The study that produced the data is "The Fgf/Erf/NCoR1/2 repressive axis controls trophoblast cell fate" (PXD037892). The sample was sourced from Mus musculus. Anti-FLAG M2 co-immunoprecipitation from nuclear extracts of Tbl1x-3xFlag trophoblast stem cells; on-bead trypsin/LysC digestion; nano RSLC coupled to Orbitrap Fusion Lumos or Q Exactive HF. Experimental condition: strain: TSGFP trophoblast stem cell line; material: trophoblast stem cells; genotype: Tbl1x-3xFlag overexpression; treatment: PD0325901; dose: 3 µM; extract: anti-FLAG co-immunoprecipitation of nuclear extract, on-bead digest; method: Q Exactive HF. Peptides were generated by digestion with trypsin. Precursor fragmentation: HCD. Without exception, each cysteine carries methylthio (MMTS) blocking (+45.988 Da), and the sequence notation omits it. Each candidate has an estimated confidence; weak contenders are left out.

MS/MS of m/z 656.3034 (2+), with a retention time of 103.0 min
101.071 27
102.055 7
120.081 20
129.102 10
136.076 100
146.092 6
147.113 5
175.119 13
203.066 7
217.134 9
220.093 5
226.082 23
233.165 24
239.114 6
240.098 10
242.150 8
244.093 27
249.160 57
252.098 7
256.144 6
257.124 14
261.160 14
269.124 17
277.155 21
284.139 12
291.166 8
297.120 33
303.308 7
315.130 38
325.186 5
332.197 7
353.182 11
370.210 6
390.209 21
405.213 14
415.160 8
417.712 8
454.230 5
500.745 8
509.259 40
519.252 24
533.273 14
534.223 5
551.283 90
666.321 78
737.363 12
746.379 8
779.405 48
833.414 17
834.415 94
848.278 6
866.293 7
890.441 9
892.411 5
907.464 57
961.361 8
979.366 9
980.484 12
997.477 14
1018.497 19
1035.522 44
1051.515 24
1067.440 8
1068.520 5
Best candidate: ENAYPWPYGSK
Reliability: almost certain
Mods: none | Monoisotopic mass: 1310.5932 Da | Precursor mass error: -0.7 ppm | Bond coverage: 8 of 10 | Species: Mus musculus | Measured neutral mass: 1310.592 Da | Residues whose order the peaks leave open: E1-N2, G9-S10
Annotated peaks:
101.071 27 none
102.055 7 a1
120.081 20 none
129.102 10 y1-H2O
136.076 100 immonium Y
146.092 6 none
147.113 5 y1
175.119 13 none
203.066 7 none
217.134 9 none
220.093 5 none
226.082 23 b2-H2O
233.165 24 none
239.114 6 none
240.098 10 none
242.150 8 none
244.093 27 b2
249.160 57 none
252.098 7 none
256.144 6 none
257.124 14 none
261.160 14 none
269.124 17 none
277.155 21 none
284.139 12 none
291.166 8 y3
297.120 33 b3-H2O
303.308 7 none
315.130 38 b3
325.186 5 none
332.197 7 none
353.182 11 none
370.210 6 none
390.209 21 none
405.213 14 none
415.160 8 none
417.712 8 y7(2+)
454.230 5 y4
500.745 8 none
509.259 40 none
519.252 24 none
533.273 14 y5-H2O
534.223 5 none
551.283 90 y5
666.321 78 none
737.363 12 y6
746.379 8 none
779.405 48 none
833.414 17 none
834.415 94 y7
848.278 6 none
866.293 7 none
890.441 9 none
892.411 5 none
907.464 57 none
961.361 8 none
979.366 9 none
980.484 12 none
997.477 14 y8
1018.497 19 none
1035.522 44 none
1051.515 24 none
1067.440 8 none
1068.520 5 y9
Probably mixed in: YLQQIFESQR, 2+, precursor 656.34. Ions: y1 175.119, b2 277.155, y3 390.209, b3 405.213, y4 519.252, y5 666.321, y6 779.405, y7 907.464, y8 1035.522